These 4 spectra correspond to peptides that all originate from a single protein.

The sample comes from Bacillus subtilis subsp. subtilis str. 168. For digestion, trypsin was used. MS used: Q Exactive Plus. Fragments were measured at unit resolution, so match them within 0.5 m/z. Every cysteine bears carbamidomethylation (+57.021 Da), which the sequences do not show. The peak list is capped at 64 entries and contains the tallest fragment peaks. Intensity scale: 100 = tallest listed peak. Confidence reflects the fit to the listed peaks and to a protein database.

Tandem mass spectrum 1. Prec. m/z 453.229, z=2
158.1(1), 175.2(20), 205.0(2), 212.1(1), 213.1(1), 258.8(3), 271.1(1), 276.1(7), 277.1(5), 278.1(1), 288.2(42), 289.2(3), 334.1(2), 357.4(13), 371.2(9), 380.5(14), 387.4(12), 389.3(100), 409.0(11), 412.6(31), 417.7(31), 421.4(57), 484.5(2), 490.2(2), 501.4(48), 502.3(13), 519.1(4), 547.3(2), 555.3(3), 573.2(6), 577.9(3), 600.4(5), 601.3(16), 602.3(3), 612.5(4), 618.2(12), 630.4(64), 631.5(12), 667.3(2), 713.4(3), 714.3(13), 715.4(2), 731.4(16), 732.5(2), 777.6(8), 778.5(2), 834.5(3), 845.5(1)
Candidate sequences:
1. AGM[Oxidation]ENVLR - 0.99
Identified fragments: [(158.1, "y1-NH3"), (175.2, "y1"), (276.1, "b3"), (288.2, "y2"), (380.5, "y6-H2O^2"), (387.4, "y3"), (389.3, "y6^2"), (409.0, "y7-H2O^2"), (417.7, "y7^2"), (501.4, "y4"), (502.3, "y4+i"), (519.1, "b5"), (600.4, "b6-H2O"), (601.3, "b6-NH3"), (602.3, "b6-NH3+i"), (612.5, "y5-H2O"), (618.2, "b6"), (630.4, "y5"), (631.5, "y5+i"), (713.4, "b7-H2O"), (714.3, "b7-NH3"), (715.4, "b7-NH3+i"), (731.4, "b7"), (732.5, "b7+i"), (777.6, "y6"), (778.5, "y6+i"), (834.5, "y7")]

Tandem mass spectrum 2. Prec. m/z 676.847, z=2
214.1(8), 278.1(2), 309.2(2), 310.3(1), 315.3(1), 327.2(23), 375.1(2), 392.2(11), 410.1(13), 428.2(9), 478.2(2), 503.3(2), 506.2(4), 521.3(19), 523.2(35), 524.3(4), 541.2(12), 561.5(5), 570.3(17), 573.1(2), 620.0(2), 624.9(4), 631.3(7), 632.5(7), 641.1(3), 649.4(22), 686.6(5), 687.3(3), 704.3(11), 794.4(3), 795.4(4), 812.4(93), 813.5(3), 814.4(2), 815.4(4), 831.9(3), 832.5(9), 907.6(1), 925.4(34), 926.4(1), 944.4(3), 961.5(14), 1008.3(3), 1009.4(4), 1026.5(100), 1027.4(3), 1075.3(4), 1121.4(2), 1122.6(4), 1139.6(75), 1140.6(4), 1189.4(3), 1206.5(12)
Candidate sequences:
1. NVITLYQENMK - 0.99
Identified fragments: [(214.1, "b2"), (278.1, "y2"), (309.2, "b3-H2O"), (327.2, "b3"), (375.1, "y3-NH3"), (392.2, "y3"), (410.1, "b4-H2O"), (428.2, "b4"), (503.3, "y4-H2O"), (521.3, "y4"), (523.2, "b5-H2O"), (541.2, "b5"), (570.3, "y9^2"), (631.3, "y5-H2O"), (649.4, "y5"), (687.3, "b6-NH3"), (704.3, "b6"), (794.4, "y6-H2O"), (795.4, "y6-NH3"), (812.4, "y6"), (813.5, "y6+i"), (815.4, "b7-NH3"), (832.5, "b7"), (925.4, "y7"), (926.4, "y7+i"), (944.4, "b8-NH3"), (961.5, "b8"), (1008.3, "y8-H2O"), (1009.4, "y8-NH3"), (1026.5, "y8"), (1027.4, "y8+i"), (1121.4, "y9-H2O"), (1122.6, "y9-NH3"), (1139.6, "y9"), (1140.6, "y9+i"), (1206.5, "b10")]

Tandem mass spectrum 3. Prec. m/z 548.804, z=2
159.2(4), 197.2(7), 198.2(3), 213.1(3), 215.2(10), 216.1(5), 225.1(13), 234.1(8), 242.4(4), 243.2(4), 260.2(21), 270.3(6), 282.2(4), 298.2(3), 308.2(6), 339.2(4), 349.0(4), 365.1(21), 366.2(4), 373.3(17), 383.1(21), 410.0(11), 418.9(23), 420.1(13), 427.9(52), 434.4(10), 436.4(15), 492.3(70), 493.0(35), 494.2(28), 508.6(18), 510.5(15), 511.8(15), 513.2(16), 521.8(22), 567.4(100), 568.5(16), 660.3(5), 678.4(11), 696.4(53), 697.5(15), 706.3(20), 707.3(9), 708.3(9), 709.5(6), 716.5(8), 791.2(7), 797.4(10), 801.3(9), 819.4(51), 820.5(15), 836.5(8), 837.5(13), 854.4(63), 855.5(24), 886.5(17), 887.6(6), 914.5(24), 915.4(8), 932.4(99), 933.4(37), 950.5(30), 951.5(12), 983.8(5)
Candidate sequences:
1. ELGTEGHLIK - 0.99
Identified fragments: [(215.2, "a2"), (225.1, "b2-H2O"), (260.2, "y2"), (282.2, "b3-H2O"), (373.3, "y3"), (427.9, "y8^2"), (492.3, "y4-H2O"), (567.4, "y5"), (568.5, "y5+i"), (678.4, "y6-H2O"), (696.4, "y6"), (697.5, "y6+i"), (706.3, "b7-H2O"), (707.3, "b7-H2O+i"), (797.4, "y7"), (819.4, "b8-H2O"), (820.5, "b8-H2O+i"), (836.5, "y8-H2O"), (837.5, "b8 or y8-NH3"), (854.4, "y8"), (855.5, "y8+i"), (932.4, "b9-H2O"), (933.4, "b9-H2O+i"), (950.5, "b9"), (951.5, "b9+i")]

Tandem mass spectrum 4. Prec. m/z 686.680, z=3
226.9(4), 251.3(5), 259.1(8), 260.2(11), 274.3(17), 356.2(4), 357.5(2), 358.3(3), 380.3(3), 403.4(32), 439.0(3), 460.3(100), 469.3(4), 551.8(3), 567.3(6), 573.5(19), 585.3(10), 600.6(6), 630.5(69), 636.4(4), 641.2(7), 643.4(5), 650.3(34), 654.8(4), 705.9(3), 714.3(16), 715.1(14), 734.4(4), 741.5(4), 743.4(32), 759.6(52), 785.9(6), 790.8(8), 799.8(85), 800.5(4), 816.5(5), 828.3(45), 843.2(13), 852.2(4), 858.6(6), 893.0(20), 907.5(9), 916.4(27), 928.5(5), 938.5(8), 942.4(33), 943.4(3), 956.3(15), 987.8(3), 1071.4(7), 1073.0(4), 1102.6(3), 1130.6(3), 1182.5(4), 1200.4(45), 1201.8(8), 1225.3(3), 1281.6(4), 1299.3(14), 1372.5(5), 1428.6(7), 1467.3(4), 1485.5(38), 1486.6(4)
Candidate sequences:
1. IIEASAEELDEVEGIGEVR - 0.99
Identified fragments: [(274.3, "y2"), (356.2, "b3"), (380.3, "y7^2"), (403.4, "y3"), (460.3, "y4"), (551.8, "y10^2"), (567.3, "b6-H2O"), (573.5, "y5"), (585.3, "b6"), (630.5, "y6"), (650.3, "b12^2"), (705.9, "b13-H2O^2"), (714.3, "b7"), (715.1, "b13^2"), (734.4, "b14-H2O^2"), (741.5, "y7-H2O"), (743.4, "b14^2"), (759.6, "y7"), (799.8, "b15^2"), (816.5, "y15^2"), (828.3, "b16^2"), (843.2, "b8"), (852.2, "y16^2"), (858.6, "y8"), (893.0, "b17^2"), (907.5, "y17-H2O^2"), (916.4, "y17^2"), (938.5, "b9-H2O"), (942.4, "b18^2"), (956.3, "b9"), (1071.4, "b10"), (1102.6, "y10"), (1182.5, "b11-H2O"), (1200.4, "b11"), (1281.6, "b12-H2O"), (1428.6, "b13"), (1485.5, "b14"), (1486.6, "b14+i")]

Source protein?
DNA integrity scanning protein DisA (disA, P37573).

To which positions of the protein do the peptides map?
AGMENVLR (29-36), NVITLYQENMK (133-143), ELGTEGHLIK (214-223), IIEASAEELDEVEGIGEVR (321-339).

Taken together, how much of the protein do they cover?
Of the 360 residues in the protein, the peptides cover 48, or 13%.